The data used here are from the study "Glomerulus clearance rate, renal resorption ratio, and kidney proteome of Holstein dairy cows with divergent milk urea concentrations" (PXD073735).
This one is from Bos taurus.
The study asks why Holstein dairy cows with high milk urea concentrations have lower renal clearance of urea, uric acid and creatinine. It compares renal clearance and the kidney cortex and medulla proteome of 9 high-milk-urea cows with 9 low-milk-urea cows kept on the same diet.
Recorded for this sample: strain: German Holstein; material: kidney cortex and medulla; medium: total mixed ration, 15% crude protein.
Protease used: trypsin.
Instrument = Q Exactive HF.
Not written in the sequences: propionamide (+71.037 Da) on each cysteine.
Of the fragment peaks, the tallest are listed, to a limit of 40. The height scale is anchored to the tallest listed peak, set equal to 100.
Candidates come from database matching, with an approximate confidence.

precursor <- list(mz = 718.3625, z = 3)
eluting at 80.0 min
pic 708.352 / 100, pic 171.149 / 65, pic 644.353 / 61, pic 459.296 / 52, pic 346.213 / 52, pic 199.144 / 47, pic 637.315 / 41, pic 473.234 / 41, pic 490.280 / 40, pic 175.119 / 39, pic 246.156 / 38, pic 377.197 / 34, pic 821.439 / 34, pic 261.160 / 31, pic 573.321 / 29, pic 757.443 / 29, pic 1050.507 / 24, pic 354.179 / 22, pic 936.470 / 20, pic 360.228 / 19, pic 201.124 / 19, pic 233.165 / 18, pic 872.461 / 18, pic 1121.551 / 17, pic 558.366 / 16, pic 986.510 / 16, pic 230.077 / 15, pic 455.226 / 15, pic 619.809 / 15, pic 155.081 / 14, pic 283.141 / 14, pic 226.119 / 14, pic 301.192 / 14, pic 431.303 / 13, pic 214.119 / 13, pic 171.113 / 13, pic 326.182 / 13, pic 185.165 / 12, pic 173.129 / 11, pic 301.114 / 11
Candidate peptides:
1. VVFLVNSGSEANDLAM(+15.99)LMAR 99%
Modifications: oxidation on M16; Calculated monoisotopic mass: 2152.0657 Da; Bonds covered: 14 of 19; From protein: Alanine--glyoxylate aminotransferase 2, mitochondrial (AGXT2, Q17QF0); Residues: 163-182
Marked peaks:
pic 708.352 / 100 <y6>, pic 171.149 / 65 <a2>, pic 644.353 / 61 <y6-CH4SO>, pic 459.296 / 52 <b4>, pic 346.213 / 52 <b3>, pic 199.144 / 47 <b2>, pic 637.315 / 41 <y5>, pic 473.234 / 41 <n/a>, pic 490.280 / 40 <y4>, pic 175.119 / 39 <y1>, pic 246.156 / 38 <y2>, pic 377.197 / 34 <y3>, pic 821.439 / 34 <y7>, pic 261.160 / 31 <FL internal>, pic 573.321 / 29 <y5-CH4SO>, pic 757.443 / 29 <y7-CH4SO>, pic 1050.507 / 24 <y9>, pic 354.179 / 22 <n/a>, pic 936.470 / 20 <y8>, pic 360.228 / 19 <VFL internal>, pic 201.124 / 19 <n/a>, pic 233.165 / 18 <FL-CO internal>, pic 872.461 / 18 <y8-CH4SO>, pic 1121.551 / 17 <y10>, pic 558.366 / 16 <b5>, pic 986.510 / 16 <y9-CH4SO>, pic 230.077 / 15 <ND internal>, pic 455.226 / 15 <n/a>, pic 619.809 / 15 <n/a>, pic 155.081 / 14 <n/a>, pic 283.141 / 14 <n/a>, pic 226.119 / 14 <n/a>, pic 301.192 / 14 <n/a>, pic 431.303 / 13 <a4>, pic 214.119 / 13 <VN internal>, pic 171.113 / 13 <n/a>, pic 326.182 / 13 <n/a>, pic 185.165 / 12 <n/a>, pic 173.129 / 11 <n/a>, pic 301.114 / 11 <AND internal>